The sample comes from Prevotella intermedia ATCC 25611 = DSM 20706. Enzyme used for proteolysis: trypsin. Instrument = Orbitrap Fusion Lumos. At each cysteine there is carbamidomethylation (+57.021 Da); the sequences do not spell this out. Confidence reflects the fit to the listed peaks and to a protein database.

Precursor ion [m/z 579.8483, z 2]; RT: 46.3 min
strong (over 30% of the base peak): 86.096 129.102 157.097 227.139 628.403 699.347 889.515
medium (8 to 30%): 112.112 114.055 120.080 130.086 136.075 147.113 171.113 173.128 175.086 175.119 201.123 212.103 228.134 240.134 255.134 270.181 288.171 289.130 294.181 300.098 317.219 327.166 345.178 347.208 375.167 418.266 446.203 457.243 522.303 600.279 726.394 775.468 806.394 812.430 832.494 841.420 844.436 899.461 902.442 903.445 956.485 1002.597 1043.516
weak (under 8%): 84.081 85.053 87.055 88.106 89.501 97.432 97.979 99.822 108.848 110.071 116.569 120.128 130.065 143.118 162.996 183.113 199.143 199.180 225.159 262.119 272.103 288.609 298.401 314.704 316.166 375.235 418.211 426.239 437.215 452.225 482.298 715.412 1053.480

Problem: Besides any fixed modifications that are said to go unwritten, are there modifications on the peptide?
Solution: Negative.

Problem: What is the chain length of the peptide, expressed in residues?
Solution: Length: 12 residues.

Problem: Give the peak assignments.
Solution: 147.11 y1; 317.22 y3; 418.27 y4; 628.40 y6; 314.70 y6²⁺; 775.47 y7; 832.49 y8; 889.52 y9; 1002.60 y10; 157.10 b2; 270.18 b3; 130.09 y1-NH3; 129.10 a2; 143.12 internal LG-CO; 171.11 internal LG; 228.13 internal LGG; 262.12 internal GGF; 482.30 internal PITGL; 84.08 imm K-NH3; 86.10 imm L/I; 120.08 imm F

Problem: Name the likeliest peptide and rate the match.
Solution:
1. GVLGGFPITGLK: firm, 99%